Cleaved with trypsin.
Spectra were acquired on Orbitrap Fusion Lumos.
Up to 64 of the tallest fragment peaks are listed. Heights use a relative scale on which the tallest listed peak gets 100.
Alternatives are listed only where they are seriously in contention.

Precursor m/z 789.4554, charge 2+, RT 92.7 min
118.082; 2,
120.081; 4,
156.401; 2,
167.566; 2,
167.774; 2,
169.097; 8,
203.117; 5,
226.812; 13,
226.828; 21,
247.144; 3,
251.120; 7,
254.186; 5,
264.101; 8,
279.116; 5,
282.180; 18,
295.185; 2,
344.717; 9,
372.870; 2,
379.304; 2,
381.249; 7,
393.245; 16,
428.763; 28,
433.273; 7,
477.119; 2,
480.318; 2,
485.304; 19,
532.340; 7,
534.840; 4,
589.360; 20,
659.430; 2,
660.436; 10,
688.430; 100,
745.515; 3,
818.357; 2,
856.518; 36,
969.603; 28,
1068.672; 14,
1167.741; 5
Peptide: [+304.2071]-QVGVPALVVFMN, 99%
Modified residues: a TMTpro tag on the N-terminus; Elemental formula: C67[13C]7H121N15[15N]2O18S; Precursor error: -0.6 ppm; Cleavages seen: 9 of 11; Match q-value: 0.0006; From protein: Elongation factor Tu (tuf, Q6MJ00); Organism: Bdellovibrio bacteriovorus; Measured neutral mass: 1576.896 Da; Peptide ends: one end was not made by the enzyme
Assignments: y2 264.101, b1 433.273, b2 532.340, b3 589.360, b4 688.430, b6 856.518, b7 969.603, b8 1068.672, b9 1167.741, a4 660.436, int. PA 169.097, int. VF 247.144, int. FM-CO 251.120, int. FM 279.116, int. PAL 282.180, int. VPAL 381.249, int. PALVV 480.318, Imm-F 120.081